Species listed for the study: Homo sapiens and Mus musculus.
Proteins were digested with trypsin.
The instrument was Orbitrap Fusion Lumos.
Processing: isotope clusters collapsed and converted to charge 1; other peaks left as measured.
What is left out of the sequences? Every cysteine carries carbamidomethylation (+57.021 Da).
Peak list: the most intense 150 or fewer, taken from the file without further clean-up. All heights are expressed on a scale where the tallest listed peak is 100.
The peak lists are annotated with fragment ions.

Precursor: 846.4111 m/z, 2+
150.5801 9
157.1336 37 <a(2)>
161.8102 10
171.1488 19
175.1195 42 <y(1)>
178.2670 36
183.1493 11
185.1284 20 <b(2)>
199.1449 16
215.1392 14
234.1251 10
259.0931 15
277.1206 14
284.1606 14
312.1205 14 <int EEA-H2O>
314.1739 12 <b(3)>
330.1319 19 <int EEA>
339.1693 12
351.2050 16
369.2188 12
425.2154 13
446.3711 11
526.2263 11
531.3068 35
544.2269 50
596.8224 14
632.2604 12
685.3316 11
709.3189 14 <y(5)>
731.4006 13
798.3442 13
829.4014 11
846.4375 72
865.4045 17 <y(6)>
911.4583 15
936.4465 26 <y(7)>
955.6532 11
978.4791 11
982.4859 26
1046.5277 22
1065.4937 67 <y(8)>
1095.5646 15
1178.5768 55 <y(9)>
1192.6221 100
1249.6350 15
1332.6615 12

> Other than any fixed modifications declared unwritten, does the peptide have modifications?
Affirmative: formylation on K9.

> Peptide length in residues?
14 residues.

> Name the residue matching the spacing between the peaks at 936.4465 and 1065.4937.
The difference is 129.0472, which corresponds to glutamate (E), residue mass 129.0426.

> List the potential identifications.
ALEEALEAK[Formyl]EEFER (0.90)

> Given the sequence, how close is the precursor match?
The calculated m/z is 846.4098, so the error is +1.6 ppm.